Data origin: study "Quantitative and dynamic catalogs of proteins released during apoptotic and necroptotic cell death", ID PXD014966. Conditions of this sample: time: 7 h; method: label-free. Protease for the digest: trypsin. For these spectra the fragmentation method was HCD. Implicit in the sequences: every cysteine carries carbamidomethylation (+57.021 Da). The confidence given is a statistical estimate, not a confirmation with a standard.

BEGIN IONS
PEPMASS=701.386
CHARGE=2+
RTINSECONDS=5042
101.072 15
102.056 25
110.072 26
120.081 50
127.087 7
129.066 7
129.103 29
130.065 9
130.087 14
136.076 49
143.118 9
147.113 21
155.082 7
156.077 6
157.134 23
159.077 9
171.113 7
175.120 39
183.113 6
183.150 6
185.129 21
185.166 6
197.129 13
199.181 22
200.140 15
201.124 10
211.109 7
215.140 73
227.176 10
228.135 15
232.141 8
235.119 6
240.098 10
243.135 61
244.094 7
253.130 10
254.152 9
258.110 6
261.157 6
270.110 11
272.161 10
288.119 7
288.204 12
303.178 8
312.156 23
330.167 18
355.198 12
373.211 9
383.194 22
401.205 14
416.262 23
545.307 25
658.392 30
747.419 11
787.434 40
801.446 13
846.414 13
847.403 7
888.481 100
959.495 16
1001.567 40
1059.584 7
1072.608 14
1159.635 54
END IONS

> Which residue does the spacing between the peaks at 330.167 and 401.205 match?
Measured gap 71.038 versus residue mass 71.037: a match to alanine (A).

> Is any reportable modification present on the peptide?
None to report.

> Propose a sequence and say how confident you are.
1) LESALTELEQLR	0.99

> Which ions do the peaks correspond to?
101.072  Q immonium
102.056  E immonium
157.134  internal AL-CO
159.077  internal SA
175.120  y1
185.129  internal AL
215.140  a2
240.098  internal EQ-H2O
243.135  b2
254.152  internal SAL-H2O
258.110  internal EQ
270.110  internal ESA-H2O
272.161  internal SAL
288.119  internal ESA
288.204  y2
312.156  b3-H2O
330.167  b3
373.211  a4
383.194  b4-H2O
401.205  b4
416.262  y3
545.307  y4
658.392  y5
787.434  y6
888.481  y7
1001.567  y8
1072.608  y9
1159.635  y10

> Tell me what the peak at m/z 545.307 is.
You are looking at y4 at m/z 545.307, which corresponds to the last 4 residues (EQLR), charge 1+.

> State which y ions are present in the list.
y1, y2, y3, y4, y5, y6, y7, y8, y9 and y10.

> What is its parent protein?
Nucleoprotein TPR (TPR, P12270), residues 583 to 594.